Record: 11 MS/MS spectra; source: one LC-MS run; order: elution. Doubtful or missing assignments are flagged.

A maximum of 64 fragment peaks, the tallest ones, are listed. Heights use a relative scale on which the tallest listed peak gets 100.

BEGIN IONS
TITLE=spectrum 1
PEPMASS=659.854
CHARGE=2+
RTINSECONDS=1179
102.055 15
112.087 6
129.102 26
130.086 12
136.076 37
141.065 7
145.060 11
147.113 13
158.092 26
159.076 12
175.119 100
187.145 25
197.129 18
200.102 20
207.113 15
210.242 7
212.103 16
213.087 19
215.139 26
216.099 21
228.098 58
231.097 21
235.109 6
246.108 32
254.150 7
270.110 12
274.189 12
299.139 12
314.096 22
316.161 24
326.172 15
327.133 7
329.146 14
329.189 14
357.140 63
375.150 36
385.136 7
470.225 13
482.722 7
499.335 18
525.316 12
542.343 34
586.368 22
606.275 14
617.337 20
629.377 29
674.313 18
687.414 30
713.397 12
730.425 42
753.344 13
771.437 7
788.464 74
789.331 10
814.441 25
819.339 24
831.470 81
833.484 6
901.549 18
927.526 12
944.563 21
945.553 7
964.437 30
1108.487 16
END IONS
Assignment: SGTEITTSPVK[+43.0058]R (85%)
Peaks accounted for:
ion	m/z
imm(E)	102.055
imm(R-NH3)	112.087
internal-GT-H2O	141.065
b(2)	145.060
y(1)-NH3	158.092
internal-GT	159.076
y(1)	175.119
internal-IT-CO	187.145
internal-PV	197.129
internal-TE-H2O	213.087
internal-IT	215.139
b(3)-H2O	228.098
internal-TE	231.097
b(3)	246.108
y(2)-NH3	329.189
b(4)-H2O	357.140
b(4)	375.150
b(5)-H2O	470.225
y(4)-NH3	525.316
y(4)	542.343
y(5)	629.377
y(6)-NH3	713.397
y(6)	730.425
y(7)-NH3	814.441
y(7)	831.470
y(8)-NH3	927.526
y(8)	944.563

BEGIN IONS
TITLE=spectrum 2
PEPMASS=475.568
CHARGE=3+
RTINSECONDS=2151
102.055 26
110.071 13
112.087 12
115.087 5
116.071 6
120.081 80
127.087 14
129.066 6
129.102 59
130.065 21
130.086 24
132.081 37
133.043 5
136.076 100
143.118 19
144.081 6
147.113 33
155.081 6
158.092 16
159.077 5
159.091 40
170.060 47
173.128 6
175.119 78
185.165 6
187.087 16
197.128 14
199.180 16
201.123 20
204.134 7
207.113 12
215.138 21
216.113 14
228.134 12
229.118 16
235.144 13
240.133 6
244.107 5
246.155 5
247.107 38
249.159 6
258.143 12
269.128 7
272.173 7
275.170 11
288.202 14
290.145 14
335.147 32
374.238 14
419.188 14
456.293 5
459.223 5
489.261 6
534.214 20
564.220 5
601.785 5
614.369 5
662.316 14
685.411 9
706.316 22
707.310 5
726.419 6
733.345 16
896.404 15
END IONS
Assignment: WVELYAKDEDR as its M+1 isotope (99%)
Peaks accounted for:
ion	m/z
imm(E)	102.055
imm(R-NH3)	112.087
imm(Y)	136.076
y(1)-NH3	158.092
imm(W)	159.091
y(1)	175.119
y(2)	290.145
y(3)	419.188
y(4)	534.214
y(6)	733.345
y(7)	896.404

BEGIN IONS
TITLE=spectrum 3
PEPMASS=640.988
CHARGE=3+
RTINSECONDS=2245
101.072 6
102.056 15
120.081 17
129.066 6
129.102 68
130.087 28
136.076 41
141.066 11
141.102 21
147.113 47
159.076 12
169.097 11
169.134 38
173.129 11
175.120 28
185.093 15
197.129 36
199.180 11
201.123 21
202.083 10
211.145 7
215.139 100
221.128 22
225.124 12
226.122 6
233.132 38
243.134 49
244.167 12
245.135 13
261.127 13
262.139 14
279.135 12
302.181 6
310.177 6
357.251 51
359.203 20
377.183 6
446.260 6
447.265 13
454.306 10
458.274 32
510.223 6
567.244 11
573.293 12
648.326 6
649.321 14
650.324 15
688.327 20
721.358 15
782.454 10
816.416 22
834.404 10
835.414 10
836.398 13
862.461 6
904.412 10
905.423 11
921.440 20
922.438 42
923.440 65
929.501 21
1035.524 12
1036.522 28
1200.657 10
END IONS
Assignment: M[+15.9949]LSNEEGTIIKDDVPSR as its M+1 isotope (98%)
Peaks accounted for:
ion	m/z
imm(E)	102.056
y(1)	175.120
b(2)-CH4SO	197.129
y(4)-NH3^2	221.128
a(2)	233.132
b(2)	261.127
y(3)	359.203
y(4)	458.274
y(5)	573.293
y(6)	688.327
y(13)-NH3^2	721.358
y(7)	816.416
y(8)	929.501
y(11)	1200.657

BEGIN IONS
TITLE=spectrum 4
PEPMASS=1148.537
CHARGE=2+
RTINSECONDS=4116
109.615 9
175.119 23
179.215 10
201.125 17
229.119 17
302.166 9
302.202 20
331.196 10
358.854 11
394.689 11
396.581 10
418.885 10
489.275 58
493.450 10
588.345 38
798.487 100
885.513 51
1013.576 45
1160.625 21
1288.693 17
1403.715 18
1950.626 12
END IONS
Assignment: EGVESNM[+15.9949]EDQFQSPIVNSLR as its M+1 isotope (90%)
Peaks accounted for:
ion	m/z
y(1)	175.119
internal-SL	201.125
internal-VE	229.119
y(4)	489.275
y(5)	588.345
y(7)	798.487
y(8)	885.513
y(9)	1013.576
y(10)	1160.625
y(11)	1288.693
y(12)	1403.715

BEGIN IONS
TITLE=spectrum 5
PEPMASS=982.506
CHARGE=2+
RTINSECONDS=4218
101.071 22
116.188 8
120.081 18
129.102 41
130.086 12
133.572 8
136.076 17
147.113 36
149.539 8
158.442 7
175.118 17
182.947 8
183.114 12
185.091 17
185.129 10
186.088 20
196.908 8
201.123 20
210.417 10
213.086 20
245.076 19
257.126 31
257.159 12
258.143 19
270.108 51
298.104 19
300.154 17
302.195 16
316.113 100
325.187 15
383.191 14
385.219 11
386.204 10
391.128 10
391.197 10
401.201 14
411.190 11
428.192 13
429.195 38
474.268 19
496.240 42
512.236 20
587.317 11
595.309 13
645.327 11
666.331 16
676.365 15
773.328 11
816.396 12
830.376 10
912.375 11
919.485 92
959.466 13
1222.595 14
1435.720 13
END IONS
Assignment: EDALVTLNSTPGVAVYGEK as its M+1 isotope (85%)
Peaks accounted for:
ion	m/z
y(1)-H2O	129.102
y(1)-NH3	130.086
imm(Y)	136.076
y(1)	147.113
internal-VT-H2O	183.114
internal-AL	185.129
internal-VT	201.123
b(2)	245.076
y(2)-H2O	258.143
b(3)-H2O	298.104
internal-DAL	300.154
b(3)	316.113
internal-PGVA	325.187
internal-AVYG	391.197
a(4)	401.201
b(4)-H2O	411.190
b(4)	429.195
y(4)	496.240
internal-PGVAVY	587.317
y(5)	595.309
y(9)	919.485
y(14)	1435.720

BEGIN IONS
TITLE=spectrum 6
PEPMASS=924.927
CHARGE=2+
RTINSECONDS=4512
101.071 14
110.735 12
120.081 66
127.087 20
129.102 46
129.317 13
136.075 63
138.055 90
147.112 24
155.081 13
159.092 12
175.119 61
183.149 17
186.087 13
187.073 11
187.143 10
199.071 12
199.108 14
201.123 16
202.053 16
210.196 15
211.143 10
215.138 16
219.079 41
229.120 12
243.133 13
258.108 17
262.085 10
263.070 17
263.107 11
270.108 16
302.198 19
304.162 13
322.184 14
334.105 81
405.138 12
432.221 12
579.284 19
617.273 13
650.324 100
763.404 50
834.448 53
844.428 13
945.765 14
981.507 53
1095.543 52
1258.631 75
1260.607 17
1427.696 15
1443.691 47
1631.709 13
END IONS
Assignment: AM[+15.9949]DAGQYNFAIAFQER as its M+1 isotope (99%)
Peaks accounted for:
ion	m/z
imm(Q)	101.071
imm(F)	120.081
imm(Y)	136.075
b(2)-CH4SO	155.081
y(1)	175.119
internal-GQ	186.087
b(2)	219.079
internal-QE	258.108
internal-M[+15.9949]D	263.070
b(3)-CH4SO	270.108
y(2)	304.162
b(3)	334.105
b(4)	405.138
y(3)	432.221
y(4)	579.284
y(5)	650.324
y(6)	763.404
y(7)	834.448
y(8)	981.507
y(9)	1095.543
y(10)	1258.631
y(12)	1443.691

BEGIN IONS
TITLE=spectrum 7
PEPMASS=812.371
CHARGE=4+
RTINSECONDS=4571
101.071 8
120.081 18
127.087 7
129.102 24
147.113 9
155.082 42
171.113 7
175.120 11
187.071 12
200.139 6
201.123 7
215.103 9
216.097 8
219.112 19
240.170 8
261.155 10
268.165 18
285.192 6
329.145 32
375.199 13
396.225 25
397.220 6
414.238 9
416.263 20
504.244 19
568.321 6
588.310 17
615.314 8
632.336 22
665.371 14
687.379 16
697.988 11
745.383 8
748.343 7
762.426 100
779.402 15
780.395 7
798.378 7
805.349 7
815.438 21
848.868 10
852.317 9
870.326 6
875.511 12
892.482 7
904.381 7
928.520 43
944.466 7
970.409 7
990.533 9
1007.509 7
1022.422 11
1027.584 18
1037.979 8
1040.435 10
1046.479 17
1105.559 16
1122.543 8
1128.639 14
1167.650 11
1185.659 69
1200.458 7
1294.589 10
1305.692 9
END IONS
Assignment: GGTTGYDM[+15.9949]AVALPGLQSGEEGDDDLFKENNK as its M+2 isotope (99%)
Peaks accounted for:
ion	m/z
imm(Q)	101.071
imm(F)	120.081
y(1)-H2O	129.102
y(1)	147.113
b(3)	216.097
y(2)	261.155
internal-LPG	268.165
y(3)	375.199
internal-PGLQ	396.225
y(4)	504.244
y(5)-NH3	615.314
y(5)	632.336
y(19)^3	697.988
y(6)	779.402
y(14)^2	805.349
y(15)^2	848.868
b(9)-H2O	852.317
b(9)	870.326
y(7)	892.482
y(16)-NH3^2	904.381
y(8)	1007.509
b(11)-H2O	1022.422
y(19)-NH3^2	1037.979
b(11)	1040.435
y(19)^2	1046.479
y(9)	1122.543
y(11)	1294.589

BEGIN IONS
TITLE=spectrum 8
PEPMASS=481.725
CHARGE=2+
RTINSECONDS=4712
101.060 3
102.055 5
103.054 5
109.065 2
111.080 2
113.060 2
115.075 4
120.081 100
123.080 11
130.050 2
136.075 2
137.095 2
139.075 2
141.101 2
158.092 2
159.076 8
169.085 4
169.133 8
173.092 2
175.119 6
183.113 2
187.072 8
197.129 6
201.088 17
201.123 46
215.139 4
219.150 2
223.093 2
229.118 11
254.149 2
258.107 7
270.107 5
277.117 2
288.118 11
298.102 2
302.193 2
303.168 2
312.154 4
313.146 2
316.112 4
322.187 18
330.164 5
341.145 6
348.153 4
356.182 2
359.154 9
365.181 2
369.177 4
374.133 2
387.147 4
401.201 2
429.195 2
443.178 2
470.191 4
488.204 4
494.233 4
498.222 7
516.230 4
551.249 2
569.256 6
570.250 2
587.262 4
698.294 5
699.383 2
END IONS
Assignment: none found

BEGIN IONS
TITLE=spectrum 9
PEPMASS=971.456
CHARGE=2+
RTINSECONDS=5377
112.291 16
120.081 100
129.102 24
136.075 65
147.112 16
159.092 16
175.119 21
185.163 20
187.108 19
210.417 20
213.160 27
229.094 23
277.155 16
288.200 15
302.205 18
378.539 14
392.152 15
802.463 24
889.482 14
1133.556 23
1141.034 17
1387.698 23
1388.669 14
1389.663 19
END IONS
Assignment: VLFEDGM[+15.9949]DESPFNGVLR as its M+1 isotope (90%)
Peaks accounted for:
ion	m/z
imm(F)	120.081
y(1)	175.119
a(2)	185.163
b(2)	213.160
y(2)	288.200
y(7)	802.463
y(8)	889.482
y(10)	1133.556

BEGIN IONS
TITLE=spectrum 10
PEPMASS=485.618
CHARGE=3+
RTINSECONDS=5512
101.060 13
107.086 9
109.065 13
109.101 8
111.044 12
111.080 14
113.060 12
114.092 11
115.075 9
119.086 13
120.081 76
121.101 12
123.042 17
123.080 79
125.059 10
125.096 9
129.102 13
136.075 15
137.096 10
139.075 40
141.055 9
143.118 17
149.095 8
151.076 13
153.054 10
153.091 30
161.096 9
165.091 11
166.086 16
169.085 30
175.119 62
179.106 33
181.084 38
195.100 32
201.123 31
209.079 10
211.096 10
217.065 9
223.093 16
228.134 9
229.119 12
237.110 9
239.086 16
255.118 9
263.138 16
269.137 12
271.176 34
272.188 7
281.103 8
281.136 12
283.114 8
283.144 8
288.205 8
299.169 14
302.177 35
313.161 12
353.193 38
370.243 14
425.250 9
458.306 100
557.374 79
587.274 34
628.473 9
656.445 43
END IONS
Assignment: AGGLVGDDIVVGIIR as its M+1 isotope (90%)
Peaks accounted for:
ion	m/z
y(1)	175.119
internal-GGL	228.134
y(2)-NH3	271.176
y(2)	288.205
b(4)	299.169
y(4)	458.306
y(5)	557.374
y(6)	656.445

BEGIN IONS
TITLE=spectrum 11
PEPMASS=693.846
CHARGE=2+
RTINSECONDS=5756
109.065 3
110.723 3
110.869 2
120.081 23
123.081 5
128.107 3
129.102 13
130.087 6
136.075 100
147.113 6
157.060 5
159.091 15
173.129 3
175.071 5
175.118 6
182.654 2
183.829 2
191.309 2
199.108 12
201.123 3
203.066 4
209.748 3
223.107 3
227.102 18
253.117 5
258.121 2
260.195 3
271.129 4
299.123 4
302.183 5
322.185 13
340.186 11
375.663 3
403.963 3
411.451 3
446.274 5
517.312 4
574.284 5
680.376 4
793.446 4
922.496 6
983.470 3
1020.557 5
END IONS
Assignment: SDYPEIYAWLK as its M+2 isotope (99%)
Peaks accounted for:
ion	m/z
y(1)-H2O	129.102
y(1)-NH3	130.087
imm(Y)	136.075
y(1)	147.113
imm(W)	159.091
a(2)	175.071
internal-PE-CO	199.108
b(2)	203.066
internal-PE	227.102
internal-AW	258.121
y(2)	260.195
internal-PEI	340.186
y(3)	446.274
y(4)	517.312
internal-PEIYA	574.284
y(5)	680.376
y(6)	793.446
y(7)	922.496

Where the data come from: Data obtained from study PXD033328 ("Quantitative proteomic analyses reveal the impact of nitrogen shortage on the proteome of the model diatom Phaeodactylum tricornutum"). Taxon: Phaeodactylum tricornutum. Cleavage enzyme: trypsin. MS2 spectra: HCD, acquired on Q Exactive HF.